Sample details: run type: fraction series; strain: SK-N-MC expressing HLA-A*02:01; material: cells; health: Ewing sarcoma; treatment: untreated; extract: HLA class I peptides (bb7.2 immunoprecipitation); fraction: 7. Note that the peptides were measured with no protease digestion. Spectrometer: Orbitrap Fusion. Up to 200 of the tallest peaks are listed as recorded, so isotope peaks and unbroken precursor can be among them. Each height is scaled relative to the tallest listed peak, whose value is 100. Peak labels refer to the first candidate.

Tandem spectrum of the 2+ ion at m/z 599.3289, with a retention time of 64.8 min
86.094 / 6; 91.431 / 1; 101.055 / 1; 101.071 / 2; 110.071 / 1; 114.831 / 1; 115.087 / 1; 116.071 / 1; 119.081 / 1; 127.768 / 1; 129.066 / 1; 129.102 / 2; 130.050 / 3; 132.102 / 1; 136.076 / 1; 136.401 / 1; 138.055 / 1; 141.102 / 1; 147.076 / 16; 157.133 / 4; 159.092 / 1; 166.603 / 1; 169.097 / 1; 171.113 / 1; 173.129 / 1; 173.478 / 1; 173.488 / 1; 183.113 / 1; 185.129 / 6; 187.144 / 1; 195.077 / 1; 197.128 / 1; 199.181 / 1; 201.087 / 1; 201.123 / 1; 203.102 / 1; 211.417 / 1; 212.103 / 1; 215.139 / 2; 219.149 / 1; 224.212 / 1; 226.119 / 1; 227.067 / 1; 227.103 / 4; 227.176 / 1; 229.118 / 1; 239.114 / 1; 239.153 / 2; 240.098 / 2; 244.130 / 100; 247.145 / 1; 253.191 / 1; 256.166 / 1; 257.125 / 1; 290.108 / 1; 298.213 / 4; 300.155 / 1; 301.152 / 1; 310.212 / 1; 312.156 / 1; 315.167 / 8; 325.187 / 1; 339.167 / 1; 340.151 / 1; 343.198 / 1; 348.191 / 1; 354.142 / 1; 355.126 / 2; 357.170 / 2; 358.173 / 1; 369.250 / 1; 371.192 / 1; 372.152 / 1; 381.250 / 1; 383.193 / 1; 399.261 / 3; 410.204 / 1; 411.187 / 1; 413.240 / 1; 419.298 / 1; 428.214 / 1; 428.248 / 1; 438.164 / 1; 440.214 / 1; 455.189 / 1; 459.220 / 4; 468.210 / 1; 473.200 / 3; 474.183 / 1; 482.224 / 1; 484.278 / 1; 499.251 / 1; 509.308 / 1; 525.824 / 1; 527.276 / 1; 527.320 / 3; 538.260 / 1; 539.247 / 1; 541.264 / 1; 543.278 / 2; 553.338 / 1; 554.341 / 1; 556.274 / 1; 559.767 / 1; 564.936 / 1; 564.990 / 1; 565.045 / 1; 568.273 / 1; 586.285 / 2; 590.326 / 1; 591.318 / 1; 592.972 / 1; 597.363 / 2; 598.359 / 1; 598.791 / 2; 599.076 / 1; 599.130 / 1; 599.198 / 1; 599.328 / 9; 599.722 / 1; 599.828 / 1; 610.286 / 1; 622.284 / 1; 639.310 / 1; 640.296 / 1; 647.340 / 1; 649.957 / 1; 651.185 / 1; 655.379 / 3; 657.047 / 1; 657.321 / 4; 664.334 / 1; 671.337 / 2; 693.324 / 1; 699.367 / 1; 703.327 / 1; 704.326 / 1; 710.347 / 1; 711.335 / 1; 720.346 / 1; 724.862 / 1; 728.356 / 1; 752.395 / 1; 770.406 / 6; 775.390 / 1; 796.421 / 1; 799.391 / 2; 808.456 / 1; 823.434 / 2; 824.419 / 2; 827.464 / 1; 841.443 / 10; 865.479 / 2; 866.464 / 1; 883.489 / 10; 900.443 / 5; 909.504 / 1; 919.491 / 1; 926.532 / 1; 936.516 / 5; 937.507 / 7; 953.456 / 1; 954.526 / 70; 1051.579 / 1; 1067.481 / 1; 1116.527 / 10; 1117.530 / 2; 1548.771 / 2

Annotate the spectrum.
147.076 → y(1)+
244.130 → y(2)+
315.167 → y(3)+
428.248 → y(4)+
543.278 → y(5)+
671.337 → y(6)+
799.391 → y(7)+
900.443 → y(8)+
185.129 → b(2)+
298.213 → b(3)+
399.261 → b(4)+
527.320 → b(5)+
655.379 → b(6)+
770.406 → b(7)+
883.489 → b(8)+
954.526 → b(9)+
1051.579 → b(10)+
129.066 → y(1)-H2O+
130.050 → y(1)-NH3+
226.119 → y(2)-H2O+
227.103 → y(2)-NH3+
381.250 → b(4)-H2O+
509.308 → b(5)-H2O+
752.395 → b(7)-H2O+
865.479 → b(8)-H2O+
866.464 → b(8)-NH3+
936.516 → b(9)-H2O+
937.507 → b(9)-NH3+
157.133 → a(2)+
926.532 → a(9)+
590.326 → precursor-H2O++
599.328 → precursor++
141.102 → AP-CO internal
169.097 → AP internal
187.144 → IT-CO internal
197.128 → IT-H2O internal
199.181 → LI-CO internal
201.123 → DL-CO internal
215.139 → IT internal
227.176 → LI internal
229.118 → DL internal
257.125 → QQ internal
300.155 → DLA internal
325.187 → ITQ-H2O internal
343.198 → ITQ internal
358.173 → TQQ internal
372.152 → QQD internal
428.214 → QDLA internal
473.200 → TQQD internal
101.071 → imm. Q
599.828 → precursor++ iso1

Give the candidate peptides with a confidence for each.
  ALITQQDLAPQ, probability 0.99

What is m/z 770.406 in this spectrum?
The peak at m/z 770.406 is the ion b(7)+, which here means the first 7 residues (ALITQQD), charge 1+.

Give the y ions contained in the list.
y1, y2, y3, y4, y5, y6, y7 and y8.

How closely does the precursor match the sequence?
Against the calculated m/z of 599.3273, the error is +2.6 ppm.

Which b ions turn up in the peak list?
b2, b3, b4, b5, b6, b7, b8, b9 and b10.